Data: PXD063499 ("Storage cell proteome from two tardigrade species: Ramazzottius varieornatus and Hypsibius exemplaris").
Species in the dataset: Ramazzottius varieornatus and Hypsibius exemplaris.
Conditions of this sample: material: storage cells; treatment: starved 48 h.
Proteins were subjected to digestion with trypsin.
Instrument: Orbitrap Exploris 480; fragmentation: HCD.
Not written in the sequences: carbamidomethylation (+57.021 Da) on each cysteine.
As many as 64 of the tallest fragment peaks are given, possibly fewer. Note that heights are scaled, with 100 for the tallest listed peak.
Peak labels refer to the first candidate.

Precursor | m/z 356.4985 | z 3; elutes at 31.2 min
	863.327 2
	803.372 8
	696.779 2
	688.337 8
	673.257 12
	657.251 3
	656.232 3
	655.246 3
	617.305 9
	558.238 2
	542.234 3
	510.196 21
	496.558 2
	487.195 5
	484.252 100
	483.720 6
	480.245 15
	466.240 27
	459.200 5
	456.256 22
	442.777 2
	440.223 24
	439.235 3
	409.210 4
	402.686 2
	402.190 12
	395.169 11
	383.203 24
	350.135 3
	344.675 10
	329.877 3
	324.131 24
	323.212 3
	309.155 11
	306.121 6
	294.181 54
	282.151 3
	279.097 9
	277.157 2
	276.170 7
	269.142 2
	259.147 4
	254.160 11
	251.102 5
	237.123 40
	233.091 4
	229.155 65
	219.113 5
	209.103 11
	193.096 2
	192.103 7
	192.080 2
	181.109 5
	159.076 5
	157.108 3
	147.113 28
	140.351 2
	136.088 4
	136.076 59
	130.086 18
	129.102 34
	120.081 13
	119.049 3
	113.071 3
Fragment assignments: y1 +K = 147.113, y2 +F = 294.181, y3 +D = 409.210, y4 +A = 480.245, y5 +H = 617.305, y5^2+ = 309.155, y6 +A = 688.337, y6^2+ = 344.675, y7 +D = 803.372, y7^2+ = 402.190, y8^2+ +Y = 483.720, y1-H2O = 129.102, y1-NH3 = 130.086, y2-H2O = 276.170, y2-NH3 = 277.157, a2 = 237.123, int DAH = 324.131, int YDA = 350.135, int DAHA = 395.169, int YDAH = 487.195, imm F = 120.081, imm Y = 136.076
Candidates, best first:
1. TYDAHADFK | 99%
Modifications: none
Calculated mass: 1066.4720 Da
Bonds covered: 8 of 8
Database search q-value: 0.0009
Taxon: Ramazzottius varieornatus